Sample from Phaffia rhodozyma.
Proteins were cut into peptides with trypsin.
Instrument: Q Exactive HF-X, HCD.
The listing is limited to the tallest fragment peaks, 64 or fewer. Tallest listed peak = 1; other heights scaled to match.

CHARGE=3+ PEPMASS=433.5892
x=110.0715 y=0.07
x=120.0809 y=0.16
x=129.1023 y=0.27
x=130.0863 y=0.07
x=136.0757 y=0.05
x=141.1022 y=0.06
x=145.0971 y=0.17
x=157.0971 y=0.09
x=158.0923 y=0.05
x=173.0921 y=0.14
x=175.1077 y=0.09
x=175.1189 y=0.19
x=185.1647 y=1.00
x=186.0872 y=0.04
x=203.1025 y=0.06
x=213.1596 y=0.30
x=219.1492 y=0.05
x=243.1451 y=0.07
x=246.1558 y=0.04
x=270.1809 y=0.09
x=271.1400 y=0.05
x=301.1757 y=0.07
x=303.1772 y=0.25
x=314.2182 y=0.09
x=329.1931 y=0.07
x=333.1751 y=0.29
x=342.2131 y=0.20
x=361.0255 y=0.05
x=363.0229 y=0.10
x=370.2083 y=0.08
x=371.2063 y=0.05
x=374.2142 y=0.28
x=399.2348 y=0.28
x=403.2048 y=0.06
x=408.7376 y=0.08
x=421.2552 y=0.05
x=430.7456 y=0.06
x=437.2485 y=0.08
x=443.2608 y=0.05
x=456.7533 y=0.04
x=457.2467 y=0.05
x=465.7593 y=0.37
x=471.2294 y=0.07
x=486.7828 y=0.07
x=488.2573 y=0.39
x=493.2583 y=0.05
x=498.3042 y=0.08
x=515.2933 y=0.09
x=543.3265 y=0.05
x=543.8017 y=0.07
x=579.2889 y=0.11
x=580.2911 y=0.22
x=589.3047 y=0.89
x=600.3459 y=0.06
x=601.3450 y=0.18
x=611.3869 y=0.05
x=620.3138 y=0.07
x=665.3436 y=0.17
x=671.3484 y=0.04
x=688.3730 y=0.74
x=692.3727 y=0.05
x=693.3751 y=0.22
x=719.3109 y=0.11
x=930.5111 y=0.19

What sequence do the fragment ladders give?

Precursor neutral mass is 1297.746 Da (m/z 433.5892, charge state 3+).

The y-ion series, read from the C-terminus, with a start of 19.018 (water plus a proton):
y1 175.1189: +156.1011 = R
y2 246.1558: +71.0369 = A
y3 303.1772: +57.0214 = G
y4 374.2142: +71.0370 = A
y5 488.2573: +114.0431 = N
y6 589.3047: +101.0474 = T
y7 688.3730: +99.0683 = V
y ion 930.5111: +242.1381 = a gap that may be E + L/I, or K + N (this step gives no order)
Remaining mass between the last y ion and MH+: 368.24 = a gap that this step does not resolve

From the N-terminus, the b series, with one proton (1.007) as its origin:
b2 213.1596: +212.1523 = a gap that may be L/I + V (this step gives no order)
b3 270.1809: +57.0213 = G
b ion 611.3869: +341.2060 = a gap that this step does not resolve

The complement of y 930.5111 lies 99.07 from b 270.1809: V

These steps get as far as [gap 212.1523]GV[gap 242.1381]VTNAGAR, leaving the gaps open.

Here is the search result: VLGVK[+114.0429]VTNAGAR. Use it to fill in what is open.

Gap 212.1523 -> VL (212.152)
Gap 242.1381 -> K[+114.0429] (242.138)
Total: 1297.747 Da calculated, 1297.746 Da from the precursor.

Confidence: 0.99
What each peak is:
internal GV-CO: 129.10
internal GV: 157.10
y1-NH3: 158.09
y1: 175.12
a2: 185.16
internal NA: 186.09
b2: 213.16
y2: 246.16
b3: 270.18
y3: 303.18
internal VK[+114.0429]-CO: 314.22
internal VK[+114.0429]: 342.21
y4: 374.21
internal GVK[+114.0429]: 399.23
internal K[+114.0429]VT: 443.26
y8-H2O^2: 456.75
y8-NH3^2: 457.25
y8^2: 465.76
y5-NH3: 471.23
y5: 488.26
internal GVK[+114.0429]V: 498.30
y9^2: 515.29
y10^2: 543.80
y6: 589.30
y11^2: 600.35
b5: 611.39
y7-NH3: 671.35
y7: 688.37
y8: 930.51